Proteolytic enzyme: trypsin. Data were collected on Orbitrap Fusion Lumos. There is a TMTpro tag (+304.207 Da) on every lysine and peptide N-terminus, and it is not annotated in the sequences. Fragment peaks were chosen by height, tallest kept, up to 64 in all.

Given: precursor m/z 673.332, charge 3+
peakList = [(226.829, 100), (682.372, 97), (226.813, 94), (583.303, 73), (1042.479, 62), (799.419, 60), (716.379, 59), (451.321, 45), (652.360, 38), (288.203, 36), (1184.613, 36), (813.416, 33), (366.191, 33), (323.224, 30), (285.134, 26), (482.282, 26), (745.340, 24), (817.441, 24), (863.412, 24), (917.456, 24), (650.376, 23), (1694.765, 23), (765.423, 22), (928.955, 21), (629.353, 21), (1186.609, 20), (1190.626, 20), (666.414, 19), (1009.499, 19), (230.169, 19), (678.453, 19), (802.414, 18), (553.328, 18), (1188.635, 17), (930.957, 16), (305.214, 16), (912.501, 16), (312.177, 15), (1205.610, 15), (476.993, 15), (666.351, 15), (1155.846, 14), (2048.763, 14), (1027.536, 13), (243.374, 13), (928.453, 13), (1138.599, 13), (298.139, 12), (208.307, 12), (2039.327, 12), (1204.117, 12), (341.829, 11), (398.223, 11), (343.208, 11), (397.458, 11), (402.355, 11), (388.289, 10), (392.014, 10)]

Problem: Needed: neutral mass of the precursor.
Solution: 2016.974 Da, where the mass equals 3 times (m/z − 1.00728).

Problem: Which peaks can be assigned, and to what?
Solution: intact tag at 305.214, y2 at 312.177, y4 at 482.282, b2 at 583.303, y5 at 629.353, b3 at 682.372, y6 at 716.379, y7-CH4SO at 799.419, b4 at 813.416, y7 at 863.412, y8-CH4SO at 912.501, b6 at 1042.479

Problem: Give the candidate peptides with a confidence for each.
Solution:
#1 YDVMNDLM(+15.99)SFGIHR [firm, 99%]